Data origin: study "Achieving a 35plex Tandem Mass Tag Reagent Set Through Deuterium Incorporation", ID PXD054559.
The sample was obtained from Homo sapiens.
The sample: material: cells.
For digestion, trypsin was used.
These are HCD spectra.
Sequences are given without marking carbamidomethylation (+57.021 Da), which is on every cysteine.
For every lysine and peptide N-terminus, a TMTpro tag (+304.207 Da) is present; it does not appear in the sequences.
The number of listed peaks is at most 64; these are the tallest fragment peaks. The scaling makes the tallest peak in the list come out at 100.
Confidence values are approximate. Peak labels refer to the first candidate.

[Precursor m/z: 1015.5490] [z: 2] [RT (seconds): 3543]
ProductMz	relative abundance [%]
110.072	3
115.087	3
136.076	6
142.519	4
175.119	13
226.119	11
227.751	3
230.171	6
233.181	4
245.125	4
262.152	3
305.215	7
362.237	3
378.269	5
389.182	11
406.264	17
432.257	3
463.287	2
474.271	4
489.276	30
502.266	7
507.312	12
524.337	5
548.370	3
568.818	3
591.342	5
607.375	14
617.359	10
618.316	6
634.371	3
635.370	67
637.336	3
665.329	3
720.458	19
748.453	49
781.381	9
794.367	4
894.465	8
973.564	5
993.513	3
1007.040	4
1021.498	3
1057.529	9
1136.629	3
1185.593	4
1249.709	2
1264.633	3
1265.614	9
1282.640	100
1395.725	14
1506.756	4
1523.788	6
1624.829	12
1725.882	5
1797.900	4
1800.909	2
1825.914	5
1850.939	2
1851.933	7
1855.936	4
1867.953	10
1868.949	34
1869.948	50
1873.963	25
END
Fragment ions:
m/z 175.119: y1
m/z 262.152: y2
m/z 432.257: y4
m/z 489.276: y5
m/z 618.316: y6
m/z 781.381: y7
m/z 894.465: y8
m/z 1057.529: y9
m/z 1185.593: y10
m/z 1282.640: y11
m/z 1395.725: y12
m/z 1523.788: y13
m/z 1624.829: y14
m/z 406.264: b1
m/z 507.312: b2
m/z 635.370: b3
m/z 748.453: b4
m/z 973.564: b6
m/z 1136.629: b7
m/z 1249.709: b8
m/z 245.125: y2-17
m/z 1264.633: y11-18
m/z 1265.614: y11-17
m/z 1506.756: y13-17
m/z 617.359: b3-18
m/z 378.269: a1
m/z 607.375: a3
m/z 720.458: a4
m/z 1007.040: precursor-17^2
m/z 226.119: int. PQ
m/z 389.182: int. PQY
m/z 502.266: int. IPQY
m/z 665.329: int. PQYLY
m/z 794.367: int. PQYLYE
m/z 136.076: immonium Y
m/z 305.215: tag ion
Best hit: TTQIPQYLYEGGISR
Estimated confidence: high, 99%
Modifications: only the fixed ones
Molecular formula: C85[13C]7H145N21[15N]2O28
Calculated monoisotopic mass: 2029.0805 Da
Precursor error: +1.5 ppm
Matched intensity: 70%
Bonds covered: 13 of 14
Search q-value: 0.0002
Protein: ATP-dependent RNA helicase DHX33 (DHX33, Q9H6R0)
Taxon: Homo sapiens
Observed mass: 2029.083 Da